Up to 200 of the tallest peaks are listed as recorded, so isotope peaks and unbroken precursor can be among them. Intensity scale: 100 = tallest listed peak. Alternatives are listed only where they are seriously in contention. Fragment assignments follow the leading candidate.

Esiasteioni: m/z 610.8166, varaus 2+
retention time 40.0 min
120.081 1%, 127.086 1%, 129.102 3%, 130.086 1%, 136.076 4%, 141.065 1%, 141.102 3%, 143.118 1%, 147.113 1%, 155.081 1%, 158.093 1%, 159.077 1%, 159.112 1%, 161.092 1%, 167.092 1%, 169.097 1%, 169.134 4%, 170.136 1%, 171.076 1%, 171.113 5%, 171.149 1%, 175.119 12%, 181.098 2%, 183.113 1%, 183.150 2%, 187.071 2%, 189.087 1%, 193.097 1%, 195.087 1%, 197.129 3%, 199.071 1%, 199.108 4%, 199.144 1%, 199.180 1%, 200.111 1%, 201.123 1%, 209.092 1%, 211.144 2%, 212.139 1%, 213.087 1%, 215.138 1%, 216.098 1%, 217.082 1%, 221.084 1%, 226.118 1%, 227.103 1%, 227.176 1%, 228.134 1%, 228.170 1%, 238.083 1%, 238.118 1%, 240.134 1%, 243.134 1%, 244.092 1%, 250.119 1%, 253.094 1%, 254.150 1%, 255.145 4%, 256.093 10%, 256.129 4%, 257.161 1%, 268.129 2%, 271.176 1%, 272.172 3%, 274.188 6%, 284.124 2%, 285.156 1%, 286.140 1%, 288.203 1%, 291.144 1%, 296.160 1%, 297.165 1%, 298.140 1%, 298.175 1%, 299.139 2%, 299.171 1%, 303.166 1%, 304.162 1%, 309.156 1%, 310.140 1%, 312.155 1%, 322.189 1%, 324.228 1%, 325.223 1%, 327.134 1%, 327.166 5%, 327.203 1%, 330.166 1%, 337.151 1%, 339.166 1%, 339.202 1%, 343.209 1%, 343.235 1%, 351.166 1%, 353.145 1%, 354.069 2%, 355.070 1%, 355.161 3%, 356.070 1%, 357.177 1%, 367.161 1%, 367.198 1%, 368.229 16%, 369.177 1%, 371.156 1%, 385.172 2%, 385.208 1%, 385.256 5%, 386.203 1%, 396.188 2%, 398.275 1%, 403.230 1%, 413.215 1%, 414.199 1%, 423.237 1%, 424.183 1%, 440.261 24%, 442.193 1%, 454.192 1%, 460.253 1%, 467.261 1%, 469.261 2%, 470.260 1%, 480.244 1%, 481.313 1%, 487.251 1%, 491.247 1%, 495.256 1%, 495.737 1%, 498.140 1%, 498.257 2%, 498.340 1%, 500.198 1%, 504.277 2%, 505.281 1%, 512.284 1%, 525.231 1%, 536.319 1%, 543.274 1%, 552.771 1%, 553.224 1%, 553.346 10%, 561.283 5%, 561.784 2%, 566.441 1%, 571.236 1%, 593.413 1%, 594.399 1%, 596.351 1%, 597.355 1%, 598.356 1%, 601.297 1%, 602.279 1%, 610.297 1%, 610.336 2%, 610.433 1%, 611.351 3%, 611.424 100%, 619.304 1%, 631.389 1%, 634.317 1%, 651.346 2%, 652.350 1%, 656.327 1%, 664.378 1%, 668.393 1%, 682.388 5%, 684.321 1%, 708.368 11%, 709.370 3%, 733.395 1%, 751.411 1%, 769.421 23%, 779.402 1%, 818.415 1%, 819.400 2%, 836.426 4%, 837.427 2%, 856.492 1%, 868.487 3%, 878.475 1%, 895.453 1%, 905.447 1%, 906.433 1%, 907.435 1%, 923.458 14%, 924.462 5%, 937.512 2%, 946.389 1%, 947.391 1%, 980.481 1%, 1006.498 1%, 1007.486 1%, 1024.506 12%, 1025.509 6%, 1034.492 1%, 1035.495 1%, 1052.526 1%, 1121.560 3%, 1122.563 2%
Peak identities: 120.081 [F immonium] | 158.093 [y1-NH3] | 169.134 [a2] | 170.136 [a2+i] | 175.119 [y1] | 197.129 [b2] | 257.161 [y2-NH3] | 268.129 [int. PTS-H2O] | 274.188 [y2] | 286.140 [int. PTS] | 298.175 [b3] | 312.155 [int. TEV-H2O] | 330.166 [int. TEV] | 367.198 [b4-H2O] | 385.208 [b4] | 386.203 [y3-NH3] | 403.230 [y3] | 414.199 [int. PTSQ] | 487.251 [y4-NH3] | 495.256 [b5-H2O] | 504.277 [y4] | 505.281 [y4+i] | 552.771 [y10-NH3(2+)] | 561.283 [y10(2+)] | 561.784 [y10(2+)+i] | 634.317 [y5-NH3] | 651.346 [y5] | 652.350 [y5+i] | 708.368 [y6] | 709.370 [y6+i] | 819.400 [y7-NH3] | 836.426 [y7] | 837.427 [y7+i] | 905.447 [y8-H2O] | 906.433 [y8-NH3] | 907.435 [y8-NH3+i] | 923.458 [y8] | 924.462 [y8+i] | 1006.498 [y9-H2O] | 1007.486 [y9-NH3] | 1024.506 [y9] | 1025.509 [y9+i] | 1121.560 [y10] | 1122.563 [y10+i]
ID: VPTSQGFTEVR
Match probability: 99%
Lower-ranked matches: none
Mods: none
Formula: C53H85N15O18
Calculated mass: 1219.6197 Da
Backbone bonds with an ion: 10 of 10
Species: Homo sapiens

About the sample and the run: The specimen is from Homo sapiens. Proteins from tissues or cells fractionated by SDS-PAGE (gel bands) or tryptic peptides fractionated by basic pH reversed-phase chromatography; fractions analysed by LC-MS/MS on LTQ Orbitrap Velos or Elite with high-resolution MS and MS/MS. Fragmentation used: HCD.